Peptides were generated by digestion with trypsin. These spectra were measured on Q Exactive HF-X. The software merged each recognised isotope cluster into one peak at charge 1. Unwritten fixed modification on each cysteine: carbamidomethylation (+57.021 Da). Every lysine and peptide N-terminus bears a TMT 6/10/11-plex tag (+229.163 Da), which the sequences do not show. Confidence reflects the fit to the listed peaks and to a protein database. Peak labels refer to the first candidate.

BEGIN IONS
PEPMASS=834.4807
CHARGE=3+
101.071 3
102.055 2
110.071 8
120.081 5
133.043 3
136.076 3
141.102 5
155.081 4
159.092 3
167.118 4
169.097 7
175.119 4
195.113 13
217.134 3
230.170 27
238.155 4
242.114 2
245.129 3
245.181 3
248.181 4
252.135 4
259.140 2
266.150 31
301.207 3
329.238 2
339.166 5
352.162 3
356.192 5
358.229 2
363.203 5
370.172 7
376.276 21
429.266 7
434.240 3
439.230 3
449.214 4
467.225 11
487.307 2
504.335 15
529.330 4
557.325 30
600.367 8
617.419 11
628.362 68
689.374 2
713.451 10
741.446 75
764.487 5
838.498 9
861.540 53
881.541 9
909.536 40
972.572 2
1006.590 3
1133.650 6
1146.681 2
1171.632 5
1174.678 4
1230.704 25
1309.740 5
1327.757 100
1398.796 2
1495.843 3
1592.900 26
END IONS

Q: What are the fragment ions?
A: 376.28 [y1 +K] | 504.34 [y2 +Q] | 617.42 [y3 +L] | 764.49 [y4 +F] | 861.54 [y5 +P] | 1133.65 [y8 +GSQ] | 1230.70 [y9 +P] | 1327.76 [y10 +P] | 1398.80 [y11 +A] | 1495.84 [y12 +P] | 1592.90 [y13 +P] | 301.21 [b1 +A] | 358.23 [b2 +G] | 429.27 [b3 +A] | 557.33 [b4 +Q] | 628.36 [b5 +A] | 741.45 [b6 +L] | 838.50 [b7 +P] | 909.54 [b8 +A] | 1006.59 [b9 +P] | 1174.68 [b11 +PA] | 487.31 [y2-NH3] | 972.57 [y6-NH3] | 1309.74 [y10-H2O] | 529.33 [a4] | 600.37 [a5] | 713.45 [a6] | 881.54 [a8] | 1146.68 [a11] | 141.10 [int. PA-CO] | 155.08 [int. PG] | 167.12 [int. PP-CO] | 169.10 [int. PA] | 195.11 [int. PP] | 217.13 [int. PF-CO] | 242.11 [int. PGS] | 245.13 [int. PF] | 252.14 [int. PPG] | 266.15 [int. PAP] | 339.17 [int. PPGS] | 363.20 [int. PAPP] | 370.17 [int. PGSQ] | 434.24 [int. PAPPA] | 467.23 [int. PPGSQ] | 101.07 [immonium Q] | 120.08 [immonium F] | 230.17 [intact tag]

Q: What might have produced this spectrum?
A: AGAQALPAPPAPPGSQPFLQK
Certainty: 99%

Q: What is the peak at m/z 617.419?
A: m/z 617.419 is due to y3, that is, the last 3 residues (LQK), charge 1+.

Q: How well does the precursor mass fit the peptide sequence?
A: Since the calculated m/z is 834.4809, the error works out to -0.2 ppm.